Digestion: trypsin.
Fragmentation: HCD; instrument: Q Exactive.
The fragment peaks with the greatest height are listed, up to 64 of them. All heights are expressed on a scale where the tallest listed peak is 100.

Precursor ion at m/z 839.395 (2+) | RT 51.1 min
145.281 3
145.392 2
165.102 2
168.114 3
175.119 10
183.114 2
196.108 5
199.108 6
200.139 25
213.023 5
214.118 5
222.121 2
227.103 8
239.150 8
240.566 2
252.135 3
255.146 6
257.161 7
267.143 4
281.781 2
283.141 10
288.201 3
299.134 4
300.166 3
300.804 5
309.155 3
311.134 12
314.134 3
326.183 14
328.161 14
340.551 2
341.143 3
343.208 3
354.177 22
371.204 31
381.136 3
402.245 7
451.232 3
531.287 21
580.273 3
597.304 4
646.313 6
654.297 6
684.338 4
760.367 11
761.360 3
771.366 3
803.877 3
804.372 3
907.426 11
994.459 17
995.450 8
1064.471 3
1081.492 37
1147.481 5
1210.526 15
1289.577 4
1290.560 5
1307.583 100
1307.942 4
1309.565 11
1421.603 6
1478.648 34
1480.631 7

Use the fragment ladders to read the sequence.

The 2+ precursor at m/z 839.395 corresponds to a neutral mass of 1676.775 Da.

Starting from water plus a proton (19.018), the y series reads from the C-terminus:
y1 175.119: +156.101 = R
y2 288.201: +113.082 = L/I
y3 402.245: +114.044 = N
y4 531.287: +129.042 = E
y5 646.313: +115.026 = D
y6 760.367: +114.054 = N
y7 907.426: +147.059 = F
y8 994.459: +87.033 = S
y9 1081.492: +87.033 = S
y10 1210.526: +129.034 = E
y11 1307.583: +97.057 = P
y13 1478.648: +171.065 = a gap that fits G + N (order open)
From the final y ion to the full peptide (MH+): 199.13 = a gap that fits A + K (order open)

b ions, from the N-terminus, starting at a proton (1.007):
b2 200.139: +199.132 = a gap that fits A + K (order open)
b3 257.161: +57.022 = G
b4 371.204: +114.043 = N
b6 597.304: +226.100 = a gap that fits E + P (order open)
b7 684.338: +87.034 = S
b8 771.366: +87.028 = S

These steps get as far as {199.132}GNPESSFNDENLR, leaving the gaps open. Each L may be isoleucine.

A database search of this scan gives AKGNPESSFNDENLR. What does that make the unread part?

199.132: AK, 199.132 by calculation
Its calculated mass is 1676.775 Da, and the precursor gives 1676.775.

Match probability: 99%
Fragment matches: {"y11": 1307.583, "y9": 1081.492, "y13": 1478.648, "b4": 371.204, "b2": 200.139, "b4-NH3": 354.177, "y4": 531.287, "y8": 994.459, "y10": 1210.526, "y6": 760.367, "y7": 907.426, "y1": 175.119, "internal-PE": 227.103, "b3-H2O": 239.150, "y3": 402.245, "b3": 257.161, "internal-PE-CO": 199.108, "y11++": 654.297, "y5": 646.313, "y11-NH3": 1290.560, "y11-H2O": 1289.577, "b7": 684.338, "b6": 597.304, "internal-PES": 314.134, "y9-NH3": 1064.471, "internal-KGN": 300.166, "b8": 771.366, "y14++ M+1": 804.372, "internal-NPE": 341.143, "b6-NH3": 580.273, "y2": 288.201, "a4": 343.208, "b5-NH3": 451.232, "y14++": 803.877, "b2-NH3": 183.114}